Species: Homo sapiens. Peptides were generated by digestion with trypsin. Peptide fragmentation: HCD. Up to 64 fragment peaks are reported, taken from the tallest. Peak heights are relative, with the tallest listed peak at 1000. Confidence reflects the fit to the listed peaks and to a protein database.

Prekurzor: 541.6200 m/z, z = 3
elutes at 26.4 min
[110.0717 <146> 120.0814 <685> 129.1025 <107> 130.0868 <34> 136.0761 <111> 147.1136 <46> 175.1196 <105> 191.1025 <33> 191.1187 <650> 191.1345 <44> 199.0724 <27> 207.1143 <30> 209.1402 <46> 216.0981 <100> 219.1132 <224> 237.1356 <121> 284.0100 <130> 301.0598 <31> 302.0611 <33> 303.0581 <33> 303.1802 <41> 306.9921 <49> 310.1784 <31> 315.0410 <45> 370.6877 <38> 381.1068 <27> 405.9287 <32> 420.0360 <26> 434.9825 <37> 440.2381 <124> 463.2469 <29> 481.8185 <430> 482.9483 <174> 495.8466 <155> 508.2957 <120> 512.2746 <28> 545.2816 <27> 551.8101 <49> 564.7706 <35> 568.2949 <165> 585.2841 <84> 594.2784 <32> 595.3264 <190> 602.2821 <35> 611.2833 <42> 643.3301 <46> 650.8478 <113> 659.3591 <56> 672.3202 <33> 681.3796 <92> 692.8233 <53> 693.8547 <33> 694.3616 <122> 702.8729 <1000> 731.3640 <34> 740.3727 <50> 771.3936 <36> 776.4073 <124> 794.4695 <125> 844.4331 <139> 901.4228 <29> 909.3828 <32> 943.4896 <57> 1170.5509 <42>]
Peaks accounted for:
  175.1196 y1
  303.1802 y2
  440.2381 y3
  568.2949 y4
  681.3796 y5
  794.4695 y6
  702.8729 y11++
  776.4073 y12++
  219.1132 b2
  694.3616 y11-NH3++
  191.1187 a2
  110.0717 imm(H)
  120.0814 imm(F)
Top hit: AFKQ(deam)SEHLIQHQR
P(correct): 99%
Mods: deamidation on Q4
Elemental formula: C71H111N23O21
Theoretical neutral mass: 1621.8325 Da
Matched intensity: 52%
Bonds covered: 8 of 12
Protein's organism: Homo sapiens
Observed mass: 1621.838 Da
Residues whose order the peaks leave open: K3-H7